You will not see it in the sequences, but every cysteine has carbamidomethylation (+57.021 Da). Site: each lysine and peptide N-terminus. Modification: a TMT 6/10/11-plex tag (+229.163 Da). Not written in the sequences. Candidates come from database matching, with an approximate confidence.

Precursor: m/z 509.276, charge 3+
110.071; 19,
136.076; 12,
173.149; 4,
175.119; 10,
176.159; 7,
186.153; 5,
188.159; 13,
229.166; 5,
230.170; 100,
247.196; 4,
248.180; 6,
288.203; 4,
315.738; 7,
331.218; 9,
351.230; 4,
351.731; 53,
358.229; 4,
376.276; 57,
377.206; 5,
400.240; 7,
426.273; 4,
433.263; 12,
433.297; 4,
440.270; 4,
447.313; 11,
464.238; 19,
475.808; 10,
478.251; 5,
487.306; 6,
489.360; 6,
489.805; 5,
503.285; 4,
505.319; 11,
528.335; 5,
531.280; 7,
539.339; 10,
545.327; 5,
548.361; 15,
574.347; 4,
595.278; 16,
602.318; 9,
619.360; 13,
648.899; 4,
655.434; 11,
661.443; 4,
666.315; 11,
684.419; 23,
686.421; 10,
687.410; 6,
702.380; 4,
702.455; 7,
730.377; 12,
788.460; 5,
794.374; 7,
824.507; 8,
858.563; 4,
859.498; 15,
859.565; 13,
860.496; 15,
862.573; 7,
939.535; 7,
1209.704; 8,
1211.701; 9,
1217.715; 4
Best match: M[+15.9949]SMAQLNEK
Certainty: firm, 99%
Modified residues: oxidation on M1; Molecular formula: C58[13C]8H114N14[15N]2O20S2; Calculated mass: 1524.8046 Da; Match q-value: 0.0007
What each peak is:
230.17: intact tag
376.28: y1
377.21: b1
400.24: b2-CH4SO
464.24: b2
487.31: y2-H2O
505.32: y2
531.28: b3-CH4SO
595.28: b3
602.32: b4-CH4SO
619.36: y3
666.32: b4
730.38: b5-CH4SO
794.37: b5
860.50: y5
Probable co-eluting peptide: KDYITAK/3 at m/z 509.32, with y2 447.31, y3 548.36, y4 661.44, b2 702.46, y5 824.51, y6 939.54

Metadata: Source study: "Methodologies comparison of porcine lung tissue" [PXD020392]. Taxonomy: Sus scrofa domesticus. Conditions of this sample: material: lung tissue; tmt mix: control and hydrogen sulfide inhalation lung samples; fraction: fraction 4. The digesting enzyme was trypsin. Instrument = Orbitrap Fusion Lumos; fragmentation = HCD.